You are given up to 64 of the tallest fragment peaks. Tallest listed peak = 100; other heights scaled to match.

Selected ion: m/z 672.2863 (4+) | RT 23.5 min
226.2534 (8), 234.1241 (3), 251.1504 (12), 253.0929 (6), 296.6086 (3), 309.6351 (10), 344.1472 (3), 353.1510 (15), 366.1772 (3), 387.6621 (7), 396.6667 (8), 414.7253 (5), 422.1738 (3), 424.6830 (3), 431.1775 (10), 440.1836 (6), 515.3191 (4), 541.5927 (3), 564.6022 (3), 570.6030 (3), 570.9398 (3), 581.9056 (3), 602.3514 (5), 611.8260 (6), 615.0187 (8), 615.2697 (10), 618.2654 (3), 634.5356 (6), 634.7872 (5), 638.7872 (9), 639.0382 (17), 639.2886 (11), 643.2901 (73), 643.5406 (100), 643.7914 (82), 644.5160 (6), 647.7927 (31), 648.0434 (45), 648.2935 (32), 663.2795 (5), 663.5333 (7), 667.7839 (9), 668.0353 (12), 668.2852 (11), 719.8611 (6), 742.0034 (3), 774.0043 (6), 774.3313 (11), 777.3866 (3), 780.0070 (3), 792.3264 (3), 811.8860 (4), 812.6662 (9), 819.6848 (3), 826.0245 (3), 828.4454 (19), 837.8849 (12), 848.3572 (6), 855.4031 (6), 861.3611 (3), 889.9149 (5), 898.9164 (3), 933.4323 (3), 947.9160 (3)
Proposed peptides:
1. IHDHDSSSSS[Phospho]DSEHEKPESPSALK | 75%
2. IHDHDSSSS[Phospho]SDSEHEKPESPSALK | 15%
Marked peaks (best match): 648.0434 = p-H3PO4++++ iso1 | 648.2935 = p-H3PO4++++ iso2 | 647.7927 = p-H3PO4++++ | 828.4454 = y8 | 353.1510 = b6++ | 251.1504 = b2 | 668.0353 = p-NH3++++ | 774.3313 = y21+++ | 668.2852 = p-NH3++++ iso1 | 309.6351 = b5++ | 431.1775 = b8-H2O++ | 667.7839 = p-H2O++++ | 812.6662 = y22+++ | 396.6667 = b7++ | 387.6621 = b7-H2O++ | 719.8611 = y13++ | 855.4031 = y16-H3PO4++ | 440.1836 = b8++ | 611.8260 = y11++ | 414.7253 = y8++ | 602.3514 = y6 | 811.8860 = y15-H3PO4++ | 515.3191 = y5 | 898.9164 = y17-H3PO4++ | 366.1772 = b3 | 618.2654 = b5 | 344.1472 = b6-H2O++ | 947.9160 = y17++ | 792.3264 = b7

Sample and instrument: Organism: Arabidopsis thaliana. The sample: strain: Col-0; genotype: wild type; material: root; treatment: abscisic acid (ABA); dose: 50 µM; time: 0 min; extract: phosphopeptide enrichment (HAMMOC). Proteolytic enzyme: trypsin. Instrument and fragmentation method: Q Exactive, HCD.